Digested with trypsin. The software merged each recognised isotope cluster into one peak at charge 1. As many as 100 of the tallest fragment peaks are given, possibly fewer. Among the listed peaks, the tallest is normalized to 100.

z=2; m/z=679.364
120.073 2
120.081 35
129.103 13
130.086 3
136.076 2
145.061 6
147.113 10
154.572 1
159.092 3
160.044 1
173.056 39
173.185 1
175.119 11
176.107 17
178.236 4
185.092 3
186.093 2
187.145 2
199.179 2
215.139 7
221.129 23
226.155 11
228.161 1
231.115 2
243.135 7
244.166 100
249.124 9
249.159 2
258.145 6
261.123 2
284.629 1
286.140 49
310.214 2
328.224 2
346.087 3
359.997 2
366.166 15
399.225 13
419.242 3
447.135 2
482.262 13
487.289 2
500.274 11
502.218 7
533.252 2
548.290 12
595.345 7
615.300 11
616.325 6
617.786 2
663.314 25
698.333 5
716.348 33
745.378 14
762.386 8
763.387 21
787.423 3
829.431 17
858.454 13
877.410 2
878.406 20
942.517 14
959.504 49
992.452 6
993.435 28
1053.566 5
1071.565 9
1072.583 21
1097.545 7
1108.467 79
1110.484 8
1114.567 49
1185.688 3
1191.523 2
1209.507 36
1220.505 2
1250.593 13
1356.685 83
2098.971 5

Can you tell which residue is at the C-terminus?
Residue: lysine (K).

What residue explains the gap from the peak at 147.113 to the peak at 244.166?
The gap equals 97.053 and corresponds to proline (P), which has a residue mass of 97.053.

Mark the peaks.
147.113 y1, 244.166 y2, 487.289 y4, 616.325 y5, 745.378 y6, 858.454 y7, 959.504 y8, 1072.583 y9, 1185.688 y10, 173.056 b1, 286.140 b2, 399.225 b3, 500.274 b4, 1114.567 b9, 129.103 y1-H2O, 130.086 y1-NH3, 226.155 y2-H2O, 482.262 b4-H2O, 595.345 b5-H2O, 1097.545 b9-NH3, 145.061 a1, 258.145 a2, 310.214 internal-LLT-H2O, 328.224 internal-LLT, 502.218 internal-EEKD

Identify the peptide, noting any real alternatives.
(+43.01)-ELLTLEEKDPK (high, 90%)

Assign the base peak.
Ion: y2. m/z: 244.166. Corresponds to the last 2 residues (PK), charge 1+.

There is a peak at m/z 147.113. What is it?
The signal at m/z 147.113 corresponds to y1, namely the last residue (K), charge 1+.

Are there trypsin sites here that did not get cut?
1, after K8.